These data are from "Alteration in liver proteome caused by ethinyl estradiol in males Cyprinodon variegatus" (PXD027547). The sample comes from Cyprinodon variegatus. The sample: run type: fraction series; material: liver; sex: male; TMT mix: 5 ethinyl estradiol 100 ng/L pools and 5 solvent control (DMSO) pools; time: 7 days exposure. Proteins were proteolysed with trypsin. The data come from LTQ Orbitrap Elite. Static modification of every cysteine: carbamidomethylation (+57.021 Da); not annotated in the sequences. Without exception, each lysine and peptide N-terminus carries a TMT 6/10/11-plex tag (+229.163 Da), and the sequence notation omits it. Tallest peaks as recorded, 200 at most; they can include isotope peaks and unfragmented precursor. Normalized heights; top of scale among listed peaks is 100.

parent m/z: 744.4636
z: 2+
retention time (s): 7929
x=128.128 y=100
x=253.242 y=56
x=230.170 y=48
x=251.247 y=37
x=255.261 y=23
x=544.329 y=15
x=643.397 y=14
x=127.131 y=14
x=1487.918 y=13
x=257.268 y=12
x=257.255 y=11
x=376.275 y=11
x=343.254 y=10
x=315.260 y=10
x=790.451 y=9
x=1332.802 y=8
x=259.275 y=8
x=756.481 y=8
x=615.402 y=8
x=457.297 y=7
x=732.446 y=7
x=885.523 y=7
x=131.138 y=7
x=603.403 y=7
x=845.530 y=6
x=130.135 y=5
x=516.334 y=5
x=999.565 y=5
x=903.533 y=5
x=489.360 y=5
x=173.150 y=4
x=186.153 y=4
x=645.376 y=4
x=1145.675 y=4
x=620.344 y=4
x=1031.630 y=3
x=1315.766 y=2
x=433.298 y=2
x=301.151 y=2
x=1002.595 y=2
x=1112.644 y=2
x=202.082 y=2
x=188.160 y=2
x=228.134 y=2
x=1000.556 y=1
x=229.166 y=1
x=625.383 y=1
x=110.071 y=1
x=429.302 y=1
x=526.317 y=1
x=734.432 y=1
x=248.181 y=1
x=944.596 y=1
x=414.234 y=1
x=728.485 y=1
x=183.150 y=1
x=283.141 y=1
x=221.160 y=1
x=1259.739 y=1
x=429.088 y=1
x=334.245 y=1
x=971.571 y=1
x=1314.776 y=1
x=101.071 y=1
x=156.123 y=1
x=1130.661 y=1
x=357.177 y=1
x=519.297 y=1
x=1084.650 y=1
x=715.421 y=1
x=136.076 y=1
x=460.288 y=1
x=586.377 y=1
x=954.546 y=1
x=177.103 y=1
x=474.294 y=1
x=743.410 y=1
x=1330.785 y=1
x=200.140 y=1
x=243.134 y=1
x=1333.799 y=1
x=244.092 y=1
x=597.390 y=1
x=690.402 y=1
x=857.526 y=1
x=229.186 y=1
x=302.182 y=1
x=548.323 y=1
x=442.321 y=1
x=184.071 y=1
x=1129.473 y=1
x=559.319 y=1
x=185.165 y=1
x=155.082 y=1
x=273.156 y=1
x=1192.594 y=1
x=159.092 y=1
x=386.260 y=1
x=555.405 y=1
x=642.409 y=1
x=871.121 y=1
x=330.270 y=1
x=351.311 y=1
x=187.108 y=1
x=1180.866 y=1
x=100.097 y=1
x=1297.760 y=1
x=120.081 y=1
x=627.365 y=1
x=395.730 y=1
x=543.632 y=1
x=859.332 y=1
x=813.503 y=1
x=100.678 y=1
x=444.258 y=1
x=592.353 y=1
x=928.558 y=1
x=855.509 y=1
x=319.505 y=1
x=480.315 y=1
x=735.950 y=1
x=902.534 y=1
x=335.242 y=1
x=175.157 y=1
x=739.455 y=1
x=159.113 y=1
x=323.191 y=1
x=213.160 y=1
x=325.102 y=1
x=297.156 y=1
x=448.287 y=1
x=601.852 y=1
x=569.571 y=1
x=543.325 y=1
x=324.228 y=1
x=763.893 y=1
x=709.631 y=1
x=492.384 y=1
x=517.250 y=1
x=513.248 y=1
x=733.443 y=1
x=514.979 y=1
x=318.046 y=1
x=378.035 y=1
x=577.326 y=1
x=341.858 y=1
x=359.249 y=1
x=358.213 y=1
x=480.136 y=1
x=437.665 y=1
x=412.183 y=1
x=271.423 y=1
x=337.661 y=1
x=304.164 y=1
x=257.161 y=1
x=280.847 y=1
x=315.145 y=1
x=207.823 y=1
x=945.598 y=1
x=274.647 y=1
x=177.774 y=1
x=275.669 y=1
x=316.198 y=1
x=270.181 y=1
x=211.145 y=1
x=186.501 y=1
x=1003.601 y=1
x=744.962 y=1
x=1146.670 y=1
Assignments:
y1 +K 376.28
y2 +L 489.36
y3 +N 603.40
y4 +E 732.45
y5 +I 845.53
y6 +V 944.60
y7 +S 1031.63
y8 +N 1145.68
b1 +L 343.25
b2 +N 457.30
b3 +S 544.33
b4 +V 643.40
b5 +I 756.48
b6 +E 885.52
b7 +N 999.57
b8 +L 1112.64
y1-NH3 359.25
y3-NH3 586.38
y4-NH3 715.42
y4-NH3(2+) 358.21
b3-H2O 526.32
b4-H2O 625.38
b5-NH3 739.46
a1 315.26
a2 429.30
a3 516.33
a4 615.40
a5 728.49
a6 857.53
a7 971.57
a8 1084.65
prec-NH3(2+) 735.95
prec 1487.92
internal-NSV-H2O 283.14
internal-NSV 301.15
internal-IEN 357.18
internal-NSVI 414.23
tag ion 230.17
reporter ion 127.13
reporter ion 128.13
reporter ion 130.14
reporter ion 131.14
y4 13C 733.44
y6 13C 945.60
y8 13C 1146.67
Best match: LNSVIENLK
Assignment confidence: firm
PTMs: only the fixed ones
Theoretical neutral mass: 1486.9125 Da